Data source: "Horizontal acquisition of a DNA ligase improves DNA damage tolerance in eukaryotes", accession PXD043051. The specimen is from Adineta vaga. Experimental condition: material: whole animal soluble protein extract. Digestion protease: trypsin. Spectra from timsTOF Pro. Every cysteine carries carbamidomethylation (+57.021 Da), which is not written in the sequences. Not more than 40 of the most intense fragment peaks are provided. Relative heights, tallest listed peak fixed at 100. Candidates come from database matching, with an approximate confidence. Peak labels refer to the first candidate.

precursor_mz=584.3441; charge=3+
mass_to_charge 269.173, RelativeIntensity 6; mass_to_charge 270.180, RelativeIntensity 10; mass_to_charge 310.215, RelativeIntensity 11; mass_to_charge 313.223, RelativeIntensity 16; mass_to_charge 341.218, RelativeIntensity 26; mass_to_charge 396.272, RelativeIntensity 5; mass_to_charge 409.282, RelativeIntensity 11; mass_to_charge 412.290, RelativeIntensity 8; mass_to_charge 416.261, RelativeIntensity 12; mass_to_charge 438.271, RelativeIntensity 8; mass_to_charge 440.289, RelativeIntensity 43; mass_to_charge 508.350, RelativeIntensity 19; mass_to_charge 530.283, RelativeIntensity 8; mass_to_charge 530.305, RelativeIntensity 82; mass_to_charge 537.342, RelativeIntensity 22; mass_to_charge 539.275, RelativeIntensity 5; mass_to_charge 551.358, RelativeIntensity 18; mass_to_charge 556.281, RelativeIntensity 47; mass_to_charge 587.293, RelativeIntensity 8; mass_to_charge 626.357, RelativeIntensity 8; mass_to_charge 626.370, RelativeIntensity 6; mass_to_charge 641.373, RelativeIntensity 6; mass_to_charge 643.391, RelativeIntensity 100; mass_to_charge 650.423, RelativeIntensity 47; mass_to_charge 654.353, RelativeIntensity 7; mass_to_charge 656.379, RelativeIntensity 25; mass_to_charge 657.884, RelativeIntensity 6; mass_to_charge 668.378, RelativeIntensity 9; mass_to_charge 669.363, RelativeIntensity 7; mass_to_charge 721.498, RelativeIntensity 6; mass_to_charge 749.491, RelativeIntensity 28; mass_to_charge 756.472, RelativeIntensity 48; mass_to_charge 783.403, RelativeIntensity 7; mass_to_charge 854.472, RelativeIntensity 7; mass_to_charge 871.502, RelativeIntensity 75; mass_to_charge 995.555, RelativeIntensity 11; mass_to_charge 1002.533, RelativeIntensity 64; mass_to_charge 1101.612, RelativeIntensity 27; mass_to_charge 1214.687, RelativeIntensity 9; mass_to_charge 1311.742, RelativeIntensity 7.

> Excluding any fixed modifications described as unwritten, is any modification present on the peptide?
No modifications to list.

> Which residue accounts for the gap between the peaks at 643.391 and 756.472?
The observed gap, 113.081, agrees with the residue mass of leucine or isoleucine (L/I), 113.084.

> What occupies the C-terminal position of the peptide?
R = arginine.

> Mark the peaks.
b3	270.180
a4	313.223
b4	341.218
int(VPIV)	409.282
a5	412.290
y3	416.261
b5	440.289
y4	530.305
b6	537.342
int(PIVMD)	556.281
y5-NH3	626.357
y5	643.391
b7	650.423
y11²⁺	656.379
int(PIVMDI)	669.363
a8	721.498
b8	749.491
y6	756.472
y7-NH3	854.472
y7	871.502
b10	995.555
y8	1002.533
y9	1101.612
y10	1214.687
y11	1311.742

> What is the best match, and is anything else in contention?
VIGAVPIVMDILNLQR
Confidence: secure

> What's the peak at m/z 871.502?
m/z 871.502 is identified as y7, representing the last 7 residues (DILNLQR), charge 1+.

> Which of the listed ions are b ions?
b3, b4, b5, b6, b7, b8 and b10.